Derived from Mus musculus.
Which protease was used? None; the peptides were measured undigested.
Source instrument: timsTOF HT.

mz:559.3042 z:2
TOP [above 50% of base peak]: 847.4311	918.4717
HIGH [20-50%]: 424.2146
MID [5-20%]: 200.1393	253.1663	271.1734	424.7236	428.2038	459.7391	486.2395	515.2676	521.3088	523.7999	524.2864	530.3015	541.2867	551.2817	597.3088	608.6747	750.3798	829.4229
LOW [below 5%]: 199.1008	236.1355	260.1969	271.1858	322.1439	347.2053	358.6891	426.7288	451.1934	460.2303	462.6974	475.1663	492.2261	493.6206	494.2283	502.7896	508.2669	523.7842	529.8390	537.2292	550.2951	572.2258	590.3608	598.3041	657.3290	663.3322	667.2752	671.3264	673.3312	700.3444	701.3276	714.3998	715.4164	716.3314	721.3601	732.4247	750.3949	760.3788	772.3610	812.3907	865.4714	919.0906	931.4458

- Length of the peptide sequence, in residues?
  Peptide length = 10 residues.

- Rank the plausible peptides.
  AKAPNDFNLK (prob. 99%)

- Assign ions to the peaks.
  y7 = 847.4311 | y8 = 918.4717 | y7^2 = 424.2146 | b3 = 271.1734 | y4 = 521.3088 | y8^2 = 459.7391 | b2 = 200.1393 | y6 = 750.3798 | b3-18 = 253.1663 | y9-17^2 = 515.2676 | y7-18 = 829.4229 | y9^2 = 523.7842 | y2 = 260.1969 | p-18^2 = 550.2951 | int PNDFNL = 701.3276

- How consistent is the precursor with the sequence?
  That is an error of +1.0 ppm, since the calculated m/z is 559.3037.

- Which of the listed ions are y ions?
  y2, y4, y6, y7, y8 and y9.